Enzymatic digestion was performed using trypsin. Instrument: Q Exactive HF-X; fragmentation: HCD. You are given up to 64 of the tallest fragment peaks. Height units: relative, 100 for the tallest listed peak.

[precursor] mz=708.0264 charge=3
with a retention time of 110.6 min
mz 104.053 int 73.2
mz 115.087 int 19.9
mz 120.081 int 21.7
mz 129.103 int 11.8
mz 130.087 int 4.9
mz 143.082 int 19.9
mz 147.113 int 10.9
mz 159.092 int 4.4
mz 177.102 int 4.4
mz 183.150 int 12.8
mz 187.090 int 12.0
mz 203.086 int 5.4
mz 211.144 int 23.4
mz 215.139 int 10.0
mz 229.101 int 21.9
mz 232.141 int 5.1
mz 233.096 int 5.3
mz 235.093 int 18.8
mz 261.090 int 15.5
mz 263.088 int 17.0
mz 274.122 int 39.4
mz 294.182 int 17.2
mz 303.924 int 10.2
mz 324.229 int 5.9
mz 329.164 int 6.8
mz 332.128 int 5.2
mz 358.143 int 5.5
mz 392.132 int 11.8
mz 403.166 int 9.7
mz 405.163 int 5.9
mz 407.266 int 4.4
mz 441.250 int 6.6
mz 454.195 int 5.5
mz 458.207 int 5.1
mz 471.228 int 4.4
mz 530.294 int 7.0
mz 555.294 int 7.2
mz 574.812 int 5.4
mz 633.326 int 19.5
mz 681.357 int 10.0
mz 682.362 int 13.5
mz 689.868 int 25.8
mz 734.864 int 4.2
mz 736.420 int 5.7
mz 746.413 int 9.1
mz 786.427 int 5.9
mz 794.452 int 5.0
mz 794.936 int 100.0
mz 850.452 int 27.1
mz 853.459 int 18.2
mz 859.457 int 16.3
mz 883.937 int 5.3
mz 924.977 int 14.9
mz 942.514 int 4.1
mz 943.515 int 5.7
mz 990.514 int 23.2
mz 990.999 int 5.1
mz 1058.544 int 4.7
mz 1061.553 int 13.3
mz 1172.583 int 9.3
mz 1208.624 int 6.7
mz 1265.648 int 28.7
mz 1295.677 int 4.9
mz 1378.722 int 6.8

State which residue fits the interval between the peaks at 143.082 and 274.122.
A difference of 131.040 is observed; it matches methionine (M), residue mass 131.040.

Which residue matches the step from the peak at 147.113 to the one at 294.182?
Measured gap 147.069 versus residue mass 147.068: a match to phenylalanine (F).

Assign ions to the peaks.
- M immonium, 104.053
- a2, 115.087
- F immonium, 120.081
- y1-H2O, 129.103
- y1-NH3, 130.087
- b2, 143.082
- y1, 147.113
- PL-CO internal, 183.150
- AM internal, 203.086
- PL internal, 211.144
- ME-CO internal, 233.096
- MM-CO internal, 235.093
- ME internal, 261.090
- MM internal, 263.088
- b3, 274.122
- y2, 294.182
- PLI internal, 324.229
- MEP internal, 358.143
- MME internal, 392.132
- b4, 405.163
- y3, 441.250
- MEPL internal, 471.228
- y4, 555.294
- y11(2+), 633.326
- y12-NH3(2+), 681.357
- y12(2+), 689.868
- y13(2+), 746.413
- y14-NH3(2+), 786.427
- y14(2+), 794.936
- y15-H2O(2+), 850.452
- y7, 853.459
- y15(2+), 859.457
- y16(2+), 924.977
- y8, 990.514
- y9, 1061.553
- y10, 1208.624
- y11, 1265.648
- y12, 1378.722

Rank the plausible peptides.
1) AAMMEPLIGFAHGQINFFK (very strong, 99%)

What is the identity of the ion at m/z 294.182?
Assignment for m/z 294.182: y2, i.e. the last 2 residues (FK), charge 1+.

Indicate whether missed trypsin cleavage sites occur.
No missed sites.

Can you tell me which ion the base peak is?
m/z: 794.936 | Ion: y14(2+) | Description: the last 14 residues (PLIGFAHGQINFFK), charge 2+